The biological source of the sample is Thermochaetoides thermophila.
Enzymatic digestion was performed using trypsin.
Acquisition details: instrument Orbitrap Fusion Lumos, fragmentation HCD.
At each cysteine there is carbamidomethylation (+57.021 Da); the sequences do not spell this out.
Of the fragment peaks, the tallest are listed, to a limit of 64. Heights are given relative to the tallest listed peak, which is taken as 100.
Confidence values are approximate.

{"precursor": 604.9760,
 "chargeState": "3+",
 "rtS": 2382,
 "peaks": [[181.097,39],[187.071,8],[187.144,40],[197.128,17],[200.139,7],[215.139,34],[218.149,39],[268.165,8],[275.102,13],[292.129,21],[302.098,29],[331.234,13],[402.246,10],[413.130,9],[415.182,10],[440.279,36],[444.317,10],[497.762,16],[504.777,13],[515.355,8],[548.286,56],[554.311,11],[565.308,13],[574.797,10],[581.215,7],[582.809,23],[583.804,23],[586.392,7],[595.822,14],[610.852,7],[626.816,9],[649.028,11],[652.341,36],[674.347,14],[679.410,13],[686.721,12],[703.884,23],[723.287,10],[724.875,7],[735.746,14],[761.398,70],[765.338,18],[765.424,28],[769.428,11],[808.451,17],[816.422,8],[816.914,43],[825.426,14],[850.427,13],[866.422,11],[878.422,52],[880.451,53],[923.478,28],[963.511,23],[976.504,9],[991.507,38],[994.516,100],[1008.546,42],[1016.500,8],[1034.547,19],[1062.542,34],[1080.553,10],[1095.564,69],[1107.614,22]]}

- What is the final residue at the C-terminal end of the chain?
  Arginine, R.

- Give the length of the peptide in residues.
  15 amino acid residues.

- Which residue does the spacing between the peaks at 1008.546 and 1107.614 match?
  Taking the difference yields 99.068, in agreement with valine (V), residue mass 99.068.

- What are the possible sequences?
  YQDGEIVKDLSYLNR [99%]

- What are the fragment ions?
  {"275.102": "b_2-NH3+", "292.129": "b_2+", "302.098": "internal DGE", "402.246": "y_3+", "415.182": "internal DGEI", "504.777": "y_8++", "548.286": "y_4-NH3+", "554.311": "y_9++", "565.308": "y_4+", "610.852": "y_10++", "652.341": "y_5+", "703.884": "y_12++", "761.398": "y_13++", "765.424": "y_6+", "816.422": "y_14-H2O++", "816.914": "y_14-NH3++", "825.426": "y_14++", "880.451": "y_7+", "1008.546": "y_8+", "1107.614": "y_9+"}

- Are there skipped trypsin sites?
  After K8; 1 in total.

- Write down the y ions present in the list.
  y3, y4, y5, y6, y7, y8, y9, y10, y12, y13 and y14.

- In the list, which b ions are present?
  b2.